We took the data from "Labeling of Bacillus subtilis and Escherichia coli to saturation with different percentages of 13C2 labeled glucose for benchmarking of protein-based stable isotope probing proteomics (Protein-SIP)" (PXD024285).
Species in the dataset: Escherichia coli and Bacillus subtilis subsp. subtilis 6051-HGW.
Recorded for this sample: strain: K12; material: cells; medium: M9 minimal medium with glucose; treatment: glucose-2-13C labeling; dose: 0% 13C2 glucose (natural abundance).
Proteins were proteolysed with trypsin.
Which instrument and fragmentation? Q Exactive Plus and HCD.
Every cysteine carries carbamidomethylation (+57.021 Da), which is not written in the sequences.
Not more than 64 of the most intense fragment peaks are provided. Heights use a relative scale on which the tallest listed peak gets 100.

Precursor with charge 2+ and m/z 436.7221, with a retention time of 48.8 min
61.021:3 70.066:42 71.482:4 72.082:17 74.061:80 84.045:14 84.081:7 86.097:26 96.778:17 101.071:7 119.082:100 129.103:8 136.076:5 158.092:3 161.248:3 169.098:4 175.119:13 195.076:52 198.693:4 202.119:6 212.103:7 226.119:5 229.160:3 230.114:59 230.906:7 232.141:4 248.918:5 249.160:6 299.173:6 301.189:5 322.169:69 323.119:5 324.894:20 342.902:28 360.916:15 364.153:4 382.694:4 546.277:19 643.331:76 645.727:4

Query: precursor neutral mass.
Neutral mass: 871.430 Da; formula: (m/z − 1.00728) × 2.

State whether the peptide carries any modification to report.
None to report.

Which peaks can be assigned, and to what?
{"175.12": "y1 +R", "232.14": "y2 +G", "546.28": "y5 +GAW", "643.33": "y6 +P", "322.17": "y6 2+", "230.11": "b2 +TQ", "158.09": "y1-NH3", "212.10": "b2-H2O", "74.06": "a1", "202.12": "a2", "299.17": "a3", "226.12": "QP internal", "70.07": "imm P", "84.05": "imm Q-NH3", "101.07": "imm Q"}

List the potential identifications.
- TQPGAWGR, secure, 98%

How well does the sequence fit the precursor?
From the calculated m/z, 436.7223, an error of -0.5 ppm follows.